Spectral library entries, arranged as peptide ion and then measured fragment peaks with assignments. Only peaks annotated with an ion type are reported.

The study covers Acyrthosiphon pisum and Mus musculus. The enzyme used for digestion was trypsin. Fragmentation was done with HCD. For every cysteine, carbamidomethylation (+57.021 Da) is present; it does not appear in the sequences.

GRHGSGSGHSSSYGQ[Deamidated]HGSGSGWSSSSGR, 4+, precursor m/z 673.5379
1111.476 <0.321> [y12] 1054.455 <0.134> [y11] 967.422 <0.146> [y10] 929.882 <0.083> [y19^2+]
910.400 <0.087> [y9] 886.365 <0.061> [y18^2+] 833.374 <0.049> [b9] 823.369 <0.140> [y8]
766.346 <0.082> [y7] 722.302 <0.171> [b15^2+] 713.297 <0.059> [b15-H2O^2+] 696.317 <0.359> [b8]
669.034 <0.040> [precursor-H2O^4+] 668.322 <0.103> [a8] 657.782 <0.090> [b14^2+] 648.777 <0.052> [b14-H2O^2+]
639.295 <0.045> [b7] 624.770 <0.099> [y13^2+] 580.269 <0.296> [y6] 546.565 <0.047> [b17^3+]
538.734 <0.063> [b12-H2O^2+] 527.558 <0.051> [b16^3+] 495.218 <0.047> [b11-H2O^2+] 493.236 <0.124> [y5]
460.708 <0.104> [b10^2+] 451.702 <0.047> [b10-H2O^2+] 417.191 <0.139> [b9^2+] 406.205 <0.053> [y4]
197.103 <0.043> [b2-NH3] 195.088 <0.065> [internal-HG] 175.119 <0.047> [y1] 159.092 <0.090> [W immonium]
158.092 <0.040> [y1-NH3] 110.071 <1.000> [H immonium]
Confidence: highly likely, 95%